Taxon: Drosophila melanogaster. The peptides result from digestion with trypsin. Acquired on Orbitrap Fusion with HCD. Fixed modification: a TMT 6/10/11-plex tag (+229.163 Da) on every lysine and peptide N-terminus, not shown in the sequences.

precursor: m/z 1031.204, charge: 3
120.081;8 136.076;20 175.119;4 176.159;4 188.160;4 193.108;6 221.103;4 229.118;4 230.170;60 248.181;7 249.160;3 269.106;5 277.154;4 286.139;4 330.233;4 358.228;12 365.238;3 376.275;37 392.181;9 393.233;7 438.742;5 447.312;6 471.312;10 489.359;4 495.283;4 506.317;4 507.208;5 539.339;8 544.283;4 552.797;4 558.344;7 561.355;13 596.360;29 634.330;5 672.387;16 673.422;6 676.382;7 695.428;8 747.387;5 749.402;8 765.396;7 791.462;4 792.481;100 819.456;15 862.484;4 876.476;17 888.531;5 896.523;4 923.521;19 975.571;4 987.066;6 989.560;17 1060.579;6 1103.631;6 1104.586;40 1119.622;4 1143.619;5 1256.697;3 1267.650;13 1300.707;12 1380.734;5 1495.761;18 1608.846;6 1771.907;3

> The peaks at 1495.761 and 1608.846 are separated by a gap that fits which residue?
Peak-to-peak difference 113.085; matches leucine or isoleucine (L/I), residue mass 113.084.

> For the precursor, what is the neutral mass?
Taking the proton mass 1.00728 off the m/z and then multiplying by 3 gives 3090.590 Da.

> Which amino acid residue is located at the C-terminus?
Lysine, symbol K.

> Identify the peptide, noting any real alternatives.
  QLSNFGLDYIDLYLM[Oxidation]HMPVGYK	0.99

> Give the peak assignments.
[(376.275, "y1 +K"), (539.339, "y2 +Y"), (596.360, "y3 +G"), (695.428, "y4 +V"), (792.481, "y5 +P"), (923.521, "y6 +M"), (1060.579, "y7 +H"), (358.228, "b1 +Q"), (471.312, "b2 +L"), (558.344, "b3 +S"), (672.387, "b4 +N"), (819.456, "b5 +F"), (876.476, "b6 +G"), (989.560, "b7 +L"), (1104.586, "b8 +D"), (1267.650, "b9 +Y"), (1380.734, "b10 +I"), (1495.761, "b11 +D"), (1608.846, "b12 +L"), (1771.907, "b13 +Y"), (1143.619, "y8-CH4SO"), (1256.697, "y9-CH4SO"), (330.233, "a1"), (791.462, "a5"), (229.118, "int(LD)"), (249.160, "int(YI-CO)"), (269.106, "int(HM)"), (277.154, "int(YI)"), (286.139, "int(GLD)"), (392.181, "int(LDY)"), (507.208, "int(DYID)"), (120.081, "immonium F"), (136.076, "immonium Y"), (230.170, "cleaved tag")]

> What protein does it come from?
Uncharacterized protein, isoform A (Ar2, Q9VTY2), residues 98 to 119.

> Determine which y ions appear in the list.
y1, y2, y3, y4, y5, y6 and y7.

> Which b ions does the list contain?
b1, b2, b3, b4, b5, b6, b7, b8, b9, b10, b11, b12 and b13.